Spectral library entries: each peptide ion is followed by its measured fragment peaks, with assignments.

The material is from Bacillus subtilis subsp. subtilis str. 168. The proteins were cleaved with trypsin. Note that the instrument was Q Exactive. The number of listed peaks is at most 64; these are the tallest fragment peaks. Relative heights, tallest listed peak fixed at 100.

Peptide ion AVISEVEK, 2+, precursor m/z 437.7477
```
| 100.08 | 1 |
| 102.06 | 1 | [immonium E]
| 115.09 | 2 |
| 116.07 | 1 |
| 120.08 | 6 |
| 129.10 | 6 | [y1-H2O]
| 130.09 | 3 | [y1-NH3]
| 136.08 | 5 |
| 143.12 | 100 | [a2]
| 147.11 | 8 | [y1]
| 157.13 | 9 |
| 158.09 | 3 |
| 171.11 | 31 | [b2]
| 173.13 | 2 | [internal IS-CO]
| 175.12 | 10 |
| 183.11 | 5 | [internal IS-H2O]
| 185.13 | 1 |
| 185.16 | 4 | [internal VI-CO]
| 192.10 | 1 |
| 201.12 | 5 | [internal IS]
| 210.90 | 3 |
| 211.11 | 2 | [internal EV-H2O]
| 213.16 | 1 | [internal VI]
| 217.08 | 6 | [internal SE]
| 228.13 | 1 |
| 229.12 | 4 | [internal EV]
| 234.14 | 1 |
| 237.12 | 1 |
| 240.13 | 3 |
| 258.14 | 11 | [y2-H2O]
| 276.16 | 14 | [y2]
| 284.20 | 1 | [b3]
| 288.16 | 1 |
| 288.20 | 2 |
| 306.17 | 3 |
| 312.15 | 9 | [internal ISE-H2O]
| 316.15 | 7 | [internal SEV]
| 330.17 | 7 | [internal ISE]
| 363.19 | 1 |
| 375.22 | 10 | [y3]
| 401.24 | 2 |
| 417.25 | 1 |
| 419.22 | 1 |
| 420.21 | 10 |
| 427.18 | 1 |
| 429.23 | 3 | [prec-NH3++]
| 445.19 | 3 | [internal SEVE]
| 486.26 | 1 | [y4-H2O]
| 504.27 | 5 | [y4]
| 545.29 | 3 |
| 558.28 | 2 |
| 573.29 | 1 | [y5-H2O]
| 591.30 | 37 | [y5]
| 647.34 | 3 |
| 686.37 | 2 | [y6-H2O]
| 689.38 | 3 |
| 704.38 | 51 | [y6]
| 744.36 | 1 |
| 761.38 | 1 |
| 803.46 | 1 | [y7]
```
Match probability: 99%

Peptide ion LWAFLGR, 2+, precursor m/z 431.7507
```
| 107.16 | 6 |
| 114.58 | 7 |
| 132.08 | 12 |
| 141.10 | 79 |
| 149.04 | 6 |
| 155.76 | 6 |
| 159.09 | 15 | [immonium W]
| 167.05 | 15 |
| 175.12 | 7 | [y1]
| 187.09 | 29 |
| 193.56 | 7 |
| 205.37 | 6 |
| 207.04 | 9 |
| 211.95 | 9 |
| 211.98 | 11 |
| 219.11 | 6 |
| 224.04 | 6 |
| 232.14 | 7 | [y2]
| 272.18 | 18 | [a2]
| 300.17 | 9 | [b2]
| 360.03 | 8 |
| 361.03 | 77 |
| 492.29 | 18 | [y4]
| 563.33 | 100 | [y5]
| 749.41 | 18 | [y6]
```
Match probability: 99%